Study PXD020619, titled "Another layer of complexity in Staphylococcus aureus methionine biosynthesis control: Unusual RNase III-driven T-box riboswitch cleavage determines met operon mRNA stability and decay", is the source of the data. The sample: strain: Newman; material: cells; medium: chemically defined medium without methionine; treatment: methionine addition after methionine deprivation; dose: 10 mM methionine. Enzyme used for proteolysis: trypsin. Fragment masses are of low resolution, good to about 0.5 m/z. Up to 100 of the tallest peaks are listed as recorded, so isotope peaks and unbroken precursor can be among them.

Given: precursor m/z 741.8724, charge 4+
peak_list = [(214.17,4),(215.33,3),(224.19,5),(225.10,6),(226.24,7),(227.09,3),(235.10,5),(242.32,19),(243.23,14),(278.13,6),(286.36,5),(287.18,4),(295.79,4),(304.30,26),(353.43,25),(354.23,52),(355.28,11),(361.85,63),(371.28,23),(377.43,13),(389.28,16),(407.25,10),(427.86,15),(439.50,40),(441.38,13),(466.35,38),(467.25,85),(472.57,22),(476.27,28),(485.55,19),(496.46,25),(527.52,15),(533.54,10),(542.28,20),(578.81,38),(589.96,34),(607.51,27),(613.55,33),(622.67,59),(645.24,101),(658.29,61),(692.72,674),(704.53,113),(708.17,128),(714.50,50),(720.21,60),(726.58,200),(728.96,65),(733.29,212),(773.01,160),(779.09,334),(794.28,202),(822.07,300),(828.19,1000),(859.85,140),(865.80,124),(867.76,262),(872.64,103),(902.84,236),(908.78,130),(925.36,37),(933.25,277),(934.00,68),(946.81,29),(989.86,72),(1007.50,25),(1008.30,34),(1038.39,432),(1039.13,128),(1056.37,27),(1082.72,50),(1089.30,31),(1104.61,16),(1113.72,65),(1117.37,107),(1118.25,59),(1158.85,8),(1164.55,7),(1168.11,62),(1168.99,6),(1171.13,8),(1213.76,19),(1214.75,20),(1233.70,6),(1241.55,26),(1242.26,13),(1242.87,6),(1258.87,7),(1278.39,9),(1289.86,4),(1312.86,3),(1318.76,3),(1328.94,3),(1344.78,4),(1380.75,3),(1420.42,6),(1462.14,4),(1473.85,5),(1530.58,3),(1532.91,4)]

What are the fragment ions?
ion	m/z
y4	607.51
y5 2+	361.85
y7 2+	476.27
y9 2+	589.96
y10 2+	658.29
y11 2+	708.17
y13 2+	794.28
y14 2+	867.76
y14 3+	578.81
y15 2+	933.25
y16 2+	989.86
y17 2+	1038.39
y17 3+	692.72
y19 2+	1117.37
y20 3+	779.09
y21 3+	828.19
y22 3+	865.80
y23 3+	908.78
b3	371.28
b18 2+	1007.50
b3-NH3	354.23
b4-H2O	466.35
b4-NH3	467.25
b6-H2O	714.50
b8-H2O	872.64
b10-H2O	1082.72
a6 or y5-H2O	704.53
y23-H2O 3+ or y23-NH3 3+	902.84
b3-NH3 13C	355.28

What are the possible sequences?
* QLEIFTGTPIMFTAVHNINDDRFER, firm